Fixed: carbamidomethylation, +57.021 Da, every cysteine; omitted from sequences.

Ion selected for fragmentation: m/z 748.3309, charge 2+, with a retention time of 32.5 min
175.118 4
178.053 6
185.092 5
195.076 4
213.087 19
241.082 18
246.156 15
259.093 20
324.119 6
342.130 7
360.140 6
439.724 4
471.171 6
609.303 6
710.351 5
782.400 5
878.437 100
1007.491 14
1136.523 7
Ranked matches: {"ETEEEPATSFEAR": "very strong, 99%"}
Modified residues: none
Formula: C62H94N16O27
Calculated mass: 1494.6474 Da
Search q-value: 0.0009
Neutral mass: 1494.647 Da
Stretches of unproven order: E1-E3, P6-A7, S9-E11
Ion assignments: 175.118 = y(1) | 213.087 = b(2)-H2O | 241.082 = int(EE-H2O) | 246.156 = y(2) | 259.093 = int(EE) | 342.130 = b(3)-H2O | 360.140 = b(3) | 439.724 = y(8)++ | 471.171 = b(4)-H2O | 609.303 = y(5) | 710.351 = y(6) | 878.437 = y(8) | 1007.491 = y(9) | 1136.523 = y(10)

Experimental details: Sample conditions: organism: Medusavirus; material: purified virus particles; extract: whole virion proteins, tryptic digest; genome: AP018495. Digested with trypsin. Instrument of acquisition: Q Exactive Plus.